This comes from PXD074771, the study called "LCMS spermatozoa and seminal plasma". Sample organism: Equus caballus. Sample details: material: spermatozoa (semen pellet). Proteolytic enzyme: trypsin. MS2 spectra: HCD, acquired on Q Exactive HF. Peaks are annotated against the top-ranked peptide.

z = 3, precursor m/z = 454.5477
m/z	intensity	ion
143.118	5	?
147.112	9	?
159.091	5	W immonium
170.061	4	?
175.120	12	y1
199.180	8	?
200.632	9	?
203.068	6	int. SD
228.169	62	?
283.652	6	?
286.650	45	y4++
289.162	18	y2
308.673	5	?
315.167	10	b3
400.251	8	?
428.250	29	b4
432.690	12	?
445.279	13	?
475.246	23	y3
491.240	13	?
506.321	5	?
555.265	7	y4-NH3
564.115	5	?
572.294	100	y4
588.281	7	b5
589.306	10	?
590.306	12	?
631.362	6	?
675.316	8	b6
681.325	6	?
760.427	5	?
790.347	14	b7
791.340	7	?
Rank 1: KGEIC(cam)SDPWNR
ID confidence: 0.99
Modified residues: carbamidomethylation on C5; Formula: C57H88N18O19S; Monoisotopic mass: 1360.6194 Da; Precursor error: +1.4 ppm; Species: Equus caballus; Neutral mass: 1360.621 Da